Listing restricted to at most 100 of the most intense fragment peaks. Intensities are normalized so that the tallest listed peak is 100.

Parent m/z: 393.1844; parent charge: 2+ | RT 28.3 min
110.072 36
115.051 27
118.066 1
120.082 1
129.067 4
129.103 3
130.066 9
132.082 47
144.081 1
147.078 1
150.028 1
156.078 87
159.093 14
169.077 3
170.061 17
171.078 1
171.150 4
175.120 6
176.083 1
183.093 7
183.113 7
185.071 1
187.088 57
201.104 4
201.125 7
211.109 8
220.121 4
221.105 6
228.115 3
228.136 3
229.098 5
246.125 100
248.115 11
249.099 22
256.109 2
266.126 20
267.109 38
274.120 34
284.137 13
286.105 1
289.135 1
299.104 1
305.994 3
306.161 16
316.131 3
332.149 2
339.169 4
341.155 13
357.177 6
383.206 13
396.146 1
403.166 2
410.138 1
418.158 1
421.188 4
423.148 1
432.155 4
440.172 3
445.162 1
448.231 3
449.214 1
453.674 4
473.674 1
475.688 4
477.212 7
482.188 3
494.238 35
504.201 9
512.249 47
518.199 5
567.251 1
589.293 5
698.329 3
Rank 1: SWEVQH (98%)
Modifications: none; Precursor mass error: +4.9 ppm; Explained intensity: 59%; Bonds covered: 5 of 5; Protein's organism: Homo sapiens; Residues the ladder does not order: none
Fragment ions:
* 110.072 = imm(H)
* 156.078 = y(1)
* 159.093 = imm(W)
* 228.136 = int VQ
* 246.125 = a(2)
* 248.115 = y(4)-17^2
* 256.109 = b(2)-18
* 266.126 = y(2)-18
* 267.109 = y(2)-17
* 274.120 = b(2)
* 284.137 = y(2)
* 316.131 = int WE
* 339.169 = int EVQ-18
* 341.155 = y(5)-17^2
* 357.177 = int EVQ
* 383.206 = y(3)
* 403.166 = b(3)
* 494.238 = y(4)-18
* 512.249 = y(4)
* 698.329 = y(5)

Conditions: Source species: Homo sapiens. Peptides were fragmented with HCD.